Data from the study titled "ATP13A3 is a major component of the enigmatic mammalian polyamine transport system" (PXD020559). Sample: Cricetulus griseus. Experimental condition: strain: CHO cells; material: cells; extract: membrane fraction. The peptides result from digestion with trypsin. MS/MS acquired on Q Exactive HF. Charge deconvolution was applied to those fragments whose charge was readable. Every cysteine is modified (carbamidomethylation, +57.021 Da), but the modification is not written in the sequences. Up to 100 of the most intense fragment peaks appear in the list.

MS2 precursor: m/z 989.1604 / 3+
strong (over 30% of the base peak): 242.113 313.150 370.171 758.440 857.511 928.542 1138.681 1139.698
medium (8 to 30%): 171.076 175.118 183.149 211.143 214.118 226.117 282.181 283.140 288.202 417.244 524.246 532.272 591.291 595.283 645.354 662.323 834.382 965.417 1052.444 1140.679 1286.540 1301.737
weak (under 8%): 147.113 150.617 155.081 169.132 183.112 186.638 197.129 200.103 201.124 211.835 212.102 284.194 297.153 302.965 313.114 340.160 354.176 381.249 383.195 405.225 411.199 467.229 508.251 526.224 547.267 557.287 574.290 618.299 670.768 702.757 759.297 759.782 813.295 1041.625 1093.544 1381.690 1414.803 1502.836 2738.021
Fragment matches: 175.118: y1+; 288.202: y2+; 417.244: y3+; 532.272: y4+; 645.354: y5+; 758.440: y6+; 857.511: y7+; 928.542: y8+; 1041.625: y9+; 1138.681: y10+; 1301.737: y11+; 171.076: b2+; 242.113: b3+; 313.150: b4+; 370.171: b5+; 467.229: b6+; 524.246: b7+; 595.283: b8+; 214.118: a3+; 155.081: int GP; 183.112: int SL-H2O; 183.149: int PI-CO; 200.103: int GAA; 201.124: int SL; 211.143: int PI; 212.102: int GPG; 226.117: int AGP; 282.181: int PIA; 283.140: int AGPG; 284.194: int IAV; 297.153: int AAGP; 354.176: int PGAAG; 381.249: int PIAV; 411.199: int PGAAGG
Proposed sequence: [+42.0106]-AGAAGPGAGPGAAGGDGDDSLYPIAVLIDELR (prob. 99%)
PTMs: acetylation on the N-terminus
Chemical formula: C128H201N35O46
Mass error: +4.3 ppm
Cleavages seen: 18 of 31
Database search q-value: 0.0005
Observed mass: 2964.459 Da